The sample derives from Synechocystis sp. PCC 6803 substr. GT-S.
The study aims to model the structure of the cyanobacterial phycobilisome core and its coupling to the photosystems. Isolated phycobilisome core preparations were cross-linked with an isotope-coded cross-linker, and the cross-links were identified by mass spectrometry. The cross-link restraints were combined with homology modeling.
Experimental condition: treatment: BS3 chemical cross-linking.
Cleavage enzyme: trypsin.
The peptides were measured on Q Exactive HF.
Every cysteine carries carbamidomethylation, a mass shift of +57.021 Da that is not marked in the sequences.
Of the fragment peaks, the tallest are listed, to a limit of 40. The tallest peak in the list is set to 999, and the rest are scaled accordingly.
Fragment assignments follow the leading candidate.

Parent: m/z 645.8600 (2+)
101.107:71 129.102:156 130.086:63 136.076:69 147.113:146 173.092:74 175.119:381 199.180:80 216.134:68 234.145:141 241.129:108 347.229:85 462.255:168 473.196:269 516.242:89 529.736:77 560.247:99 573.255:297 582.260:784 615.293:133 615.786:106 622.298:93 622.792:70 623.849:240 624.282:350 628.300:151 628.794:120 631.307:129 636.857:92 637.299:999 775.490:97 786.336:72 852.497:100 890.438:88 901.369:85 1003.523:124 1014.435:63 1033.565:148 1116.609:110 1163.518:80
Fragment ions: {"y1": 175.119, "y6": 775.490, "y8": 1033.565, "b4": 516.242, "b7": 890.438, "b8": 1003.523, "b9": 1116.609, "b2-17": 241.129, "precursor-18^2": 636.857}
Potential peptides: {"TREEFLNLIR": 0.99}
PTMs: none; Share of listed intensity explained: 19%; Bond coverage: 5 of 9; Source protein: GTP cyclohydrolase 1 (folE, Q55759); Position in protein: 219-228; Organism: Synechocystis sp.; Precursor neutral mass: 1289.705 Da; Residues the ladder does not order: T1-R2, F5-N7